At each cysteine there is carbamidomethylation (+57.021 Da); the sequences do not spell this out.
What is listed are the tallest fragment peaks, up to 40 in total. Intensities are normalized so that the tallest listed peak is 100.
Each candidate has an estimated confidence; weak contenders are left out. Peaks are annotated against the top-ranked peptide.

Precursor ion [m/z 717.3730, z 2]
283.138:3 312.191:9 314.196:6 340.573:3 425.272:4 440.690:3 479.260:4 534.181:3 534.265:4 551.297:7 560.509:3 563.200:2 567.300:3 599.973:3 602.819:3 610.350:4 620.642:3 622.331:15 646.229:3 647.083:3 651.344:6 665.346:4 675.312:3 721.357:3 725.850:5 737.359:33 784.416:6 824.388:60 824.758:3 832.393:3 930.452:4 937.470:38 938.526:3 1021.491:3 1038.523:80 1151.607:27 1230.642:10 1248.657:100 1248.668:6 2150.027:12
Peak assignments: y4 (551.297); y5 (622.331); y6 (737.359); y7 (824.388); y8 (937.470); y9 (1038.523); y10 (1151.607); y11 (1248.657); b3 (283.138); b6 (610.350); y4-NH3 (534.265); y9-NH3 (1021.491); y10-H2O++ (567.300); y11-H2O (1230.642); y12-H2O++ (651.344); b5-H2O (479.260); internal PIT (312.191); internal PITL (425.272)
Putative IDs: {"NAPITLSDANYVR": 0.99}
PTMs: none
Formula: C62H100N18O21
Monoisotopic mass: 1432.7310 Da
Precursor error: +0.3 ppm
Bond coverage: 8 of 12
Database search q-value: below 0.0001
Source protein: Vitellogenin (LOC115192166, A0A674F724)
Residues: 265-277
Precursor neutral mass: 1432.731 Da
Order not shown by the fragments: N1-A2, N10-R13

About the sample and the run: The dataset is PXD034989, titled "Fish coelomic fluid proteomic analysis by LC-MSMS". The proteins had been digested by trypsin. MS/MS acquired on timsTOF Pro.